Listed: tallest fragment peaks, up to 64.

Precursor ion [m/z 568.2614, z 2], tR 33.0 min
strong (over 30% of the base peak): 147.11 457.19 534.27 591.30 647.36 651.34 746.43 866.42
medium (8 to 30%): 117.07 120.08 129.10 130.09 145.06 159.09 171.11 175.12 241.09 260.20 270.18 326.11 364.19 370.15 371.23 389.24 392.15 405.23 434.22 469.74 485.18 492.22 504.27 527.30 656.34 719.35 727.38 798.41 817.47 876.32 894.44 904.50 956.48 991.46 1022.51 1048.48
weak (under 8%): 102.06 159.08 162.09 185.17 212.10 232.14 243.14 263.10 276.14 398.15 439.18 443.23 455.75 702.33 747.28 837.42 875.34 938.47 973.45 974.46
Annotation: {"147.11": "y1", "260.20": "y2", "389.24": "y3", "504.27": "y4", "651.34": "y5", "837.42": "y6", "894.44": "y7", "991.46": "y8", "1048.48": "y9", "145.06": "b2", "485.18": "b5", "747.28": "b7", "876.32": "b8", "129.10": "y1-H2O", "130.09": "y1-NH3", "371.23": "y3-H2O", "973.45": "y8-H2O", "117.07": "a2", "457.19": "a5", "392.15": "FDE internal", "398.15": "GN[Ammonia-loss]GW internal", "102.06": "Imm-E", "120.08": "Imm-F", "159.09": "Imm-W", "974.46": "y8-H2O isotope"}
Top candidate: SGN[Ammonia-loss]GWFDELK
Estimated probability: 0.90
Modified residues: ammonia loss on N3 | Molecular formula: C52H70N12O17 | Error: +8.8 ppm | Matched intensity: 41% | Bonds covered: 9 of 9 | Observed mass: 1134.508 Da | Residues whose order the peaks leave open: none

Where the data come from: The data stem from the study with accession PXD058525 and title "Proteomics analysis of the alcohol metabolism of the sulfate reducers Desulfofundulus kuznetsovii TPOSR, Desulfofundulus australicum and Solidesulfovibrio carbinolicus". For digestion, trypsin was used. Which instrument and fragmentation? Orbitrap Exploris 480 and HCD.